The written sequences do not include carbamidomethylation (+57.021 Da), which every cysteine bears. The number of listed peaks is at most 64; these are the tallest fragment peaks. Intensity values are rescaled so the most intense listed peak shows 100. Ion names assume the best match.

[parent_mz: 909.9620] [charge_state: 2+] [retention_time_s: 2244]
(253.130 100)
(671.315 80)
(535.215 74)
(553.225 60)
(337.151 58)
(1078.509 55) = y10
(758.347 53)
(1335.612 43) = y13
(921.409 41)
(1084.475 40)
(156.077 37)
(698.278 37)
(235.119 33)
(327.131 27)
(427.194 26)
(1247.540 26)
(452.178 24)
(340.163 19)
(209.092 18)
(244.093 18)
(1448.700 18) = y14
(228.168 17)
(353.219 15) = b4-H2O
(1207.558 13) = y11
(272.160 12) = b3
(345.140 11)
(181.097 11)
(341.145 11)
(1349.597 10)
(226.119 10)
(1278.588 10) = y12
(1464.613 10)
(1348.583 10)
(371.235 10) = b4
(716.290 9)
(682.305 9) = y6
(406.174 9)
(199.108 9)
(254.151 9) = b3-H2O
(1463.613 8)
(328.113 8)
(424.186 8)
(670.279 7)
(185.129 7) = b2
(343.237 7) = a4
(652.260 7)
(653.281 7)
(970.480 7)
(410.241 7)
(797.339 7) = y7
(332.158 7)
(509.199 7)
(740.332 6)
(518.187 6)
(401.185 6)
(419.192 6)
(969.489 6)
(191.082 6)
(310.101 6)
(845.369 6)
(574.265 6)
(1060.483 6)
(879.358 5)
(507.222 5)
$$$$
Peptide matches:
1) LASVLGAEPALDSEMTSK	almost certain
Mods: none | Formula: C77H131N19O29S | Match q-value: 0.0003 | Species: Equus caballus | Measured neutral mass: 1817.909 Da | Residues the ladder does not order: L1-A2, P9-L11, S13-K18

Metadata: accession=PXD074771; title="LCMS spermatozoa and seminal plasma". The analysed material came from Equus caballus. The sample: material: seminal plasma. The proteins were cleaved with trypsin. Acquisition details: instrument Q Exactive HF, fragmentation HCD.